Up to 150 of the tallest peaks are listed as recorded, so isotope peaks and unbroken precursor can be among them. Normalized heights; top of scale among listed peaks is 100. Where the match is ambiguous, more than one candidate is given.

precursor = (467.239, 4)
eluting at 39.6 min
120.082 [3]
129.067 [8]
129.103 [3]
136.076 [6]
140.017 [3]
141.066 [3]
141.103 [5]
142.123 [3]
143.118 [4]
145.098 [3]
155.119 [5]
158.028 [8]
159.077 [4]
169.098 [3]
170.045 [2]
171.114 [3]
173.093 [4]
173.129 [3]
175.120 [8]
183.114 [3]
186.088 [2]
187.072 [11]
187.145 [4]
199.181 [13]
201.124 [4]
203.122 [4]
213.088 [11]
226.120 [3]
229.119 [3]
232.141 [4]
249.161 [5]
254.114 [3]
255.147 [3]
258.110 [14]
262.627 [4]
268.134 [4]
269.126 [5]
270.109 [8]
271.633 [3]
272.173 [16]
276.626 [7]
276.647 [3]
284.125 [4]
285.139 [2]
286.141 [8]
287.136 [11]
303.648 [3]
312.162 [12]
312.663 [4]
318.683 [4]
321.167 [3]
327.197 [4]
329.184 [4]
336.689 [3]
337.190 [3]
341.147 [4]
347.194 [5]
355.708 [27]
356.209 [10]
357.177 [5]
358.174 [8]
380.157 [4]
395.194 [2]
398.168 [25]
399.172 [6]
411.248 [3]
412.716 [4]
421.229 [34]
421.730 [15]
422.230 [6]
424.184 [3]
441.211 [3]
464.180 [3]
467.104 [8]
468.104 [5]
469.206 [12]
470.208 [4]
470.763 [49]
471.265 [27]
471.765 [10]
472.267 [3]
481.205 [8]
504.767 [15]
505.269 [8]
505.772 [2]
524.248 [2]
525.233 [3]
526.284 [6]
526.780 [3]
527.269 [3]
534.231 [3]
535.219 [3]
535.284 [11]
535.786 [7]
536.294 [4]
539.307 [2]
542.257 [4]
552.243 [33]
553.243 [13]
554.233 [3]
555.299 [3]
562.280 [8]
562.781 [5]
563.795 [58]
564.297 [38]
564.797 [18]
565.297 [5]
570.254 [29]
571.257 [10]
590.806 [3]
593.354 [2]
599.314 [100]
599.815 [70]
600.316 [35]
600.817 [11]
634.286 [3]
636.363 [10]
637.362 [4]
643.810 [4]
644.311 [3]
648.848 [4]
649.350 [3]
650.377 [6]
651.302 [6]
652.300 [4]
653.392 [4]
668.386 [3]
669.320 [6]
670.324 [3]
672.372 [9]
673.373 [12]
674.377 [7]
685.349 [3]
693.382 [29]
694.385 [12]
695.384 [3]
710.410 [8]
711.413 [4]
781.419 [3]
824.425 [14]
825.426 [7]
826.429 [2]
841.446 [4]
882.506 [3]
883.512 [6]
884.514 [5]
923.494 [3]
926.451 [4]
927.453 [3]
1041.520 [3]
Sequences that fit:
  APDGQTVAGEVMGPQRPR (prob. 99%)
PTMs: none
Share of listed intensity explained: 76%
Cleavages seen: 14 of 17
Residues whose order the peaks leave open: A1-P2, P14-R16
Ions assigned: internal-AG at 129.067, a2 at 141.103, internal-VA-CO at 143.118, internal-GE-CO at 159.077, b2 at 169.098, internal-VA at 171.114, internal-TV-CO at 173.129, y1 at 175.120, internal-TV-H2O at 183.114, internal-GQ at 186.088, internal-GE at 187.072, internal-TV at 201.124, internal-PD at 213.088, internal-PQ at 226.120, internal-EV at 229.119, y2-NH3 at 255.147, internal-AGE at 258.110, internal-GQT-H2O at 269.126, internal-PDG at 270.109, y2 at 272.173, b3 at 284.125, internal-GEV at 286.141, internal-GQT at 287.136, y5-NH3++ at 318.683, y5++ at 327.197, internal-QTV at 329.184, b4 at 341.147, y6-NH3++ at 347.194, y6++ at 355.708, y6++ isotope at 356.209, internal-VAGE at 357.177, internal-PDGQ at 398.168, internal-PDGQ isotope at 399.172, y3-NH3 at 411.248, y7-NH3++ at 412.716, y7++ at 421.229, y7++ isotope at 421.730, y7++ 2nd isotope at 422.230, a5 at 441.211, b5 at 469.206, b5 isotope at 470.208, y8++ at 470.763, y8++ isotope at 471.265, y8++ 2nd isotope at 471.765, y8++ 3rd isotope at 472.267, y9-H2O++ at 526.284, y9-H2O++ isotope at 526.780, y9++ at 535.284, y9++ isotope at 535.786, y4-NH3 at 539.307, a6 at 542.257, b6-H2O at 552.243, b6-H2O isotope at 553.243, y10++ at 563.795, y10++ isotope at 564.297, y10++ 2nd isotope at 564.797, y10++ 3rd isotope at 565.297, b6 at 570.254, b6 isotope at 571.257, y11-NH3++ at 590.806, y11++ at 599.314, y11++ isotope at 599.815, y11++ 2nd isotope at 600.316, y11++ 3rd isotope at 600.817, y5-NH3 at 636.363, y5-NH3 isotope at 637.362, y12++ at 648.848, y12++ isotope at 649.350, y5 at 653.392, b7 at 669.320, b7 isotope at 670.324, y6-NH3 at 693.382, y6-NH3 isotope at 694.385, y6-NH3 2nd isotope at 695.384, y6 at 710.410, y6 isotope at 711.413, y7-NH3 at 824.425, y7-NH3 isotope at 825.426, y7-NH3 2nd isotope at 826.429, y7 at 841.446, y8-NH3 at 923.494

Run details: The origin of the sample is Homo sapiens. The peptides come from proteins digested with trypsin. Note that fragmentation was by HCD.